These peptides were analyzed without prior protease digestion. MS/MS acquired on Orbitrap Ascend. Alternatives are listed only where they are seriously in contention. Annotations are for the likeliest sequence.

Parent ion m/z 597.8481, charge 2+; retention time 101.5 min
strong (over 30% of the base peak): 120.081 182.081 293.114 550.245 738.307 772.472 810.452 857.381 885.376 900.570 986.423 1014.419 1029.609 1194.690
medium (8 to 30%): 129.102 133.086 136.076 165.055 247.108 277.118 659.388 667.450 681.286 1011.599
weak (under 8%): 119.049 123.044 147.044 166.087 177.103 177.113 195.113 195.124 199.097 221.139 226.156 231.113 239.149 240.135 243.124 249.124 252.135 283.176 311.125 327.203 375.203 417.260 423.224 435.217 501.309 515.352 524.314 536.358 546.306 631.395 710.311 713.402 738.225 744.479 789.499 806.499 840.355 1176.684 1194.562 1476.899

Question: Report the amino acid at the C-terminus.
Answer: F (phenylalanine).

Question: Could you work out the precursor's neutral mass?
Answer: The value is 1193.682 Da, the product of (m/z − 1.00728) and 2.

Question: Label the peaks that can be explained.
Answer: immonium F 120.081 | y1 166.087 | y2-H2O 277.118 | b3 417.260 | y3 423.224 | y8^2+ 524.314 | b4 546.306 | a5 631.395 | b5 659.388 | a6 744.479 | b6 772.472 | b7 900.570 | b8-H2O 1011.599 | b8 1029.609 | precursor 1194.690

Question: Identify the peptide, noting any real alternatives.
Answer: FLRELIKEF (0.99)
Apparently also in the isolation window: RMFDMGFEY, 2+, precursor 598.25. Ions: y1 182.081 | y2 311.125 | b3 435.217 | b4 550.245 | b5 681.286 | b6 738.307 | b7 885.376 | b8 1014.419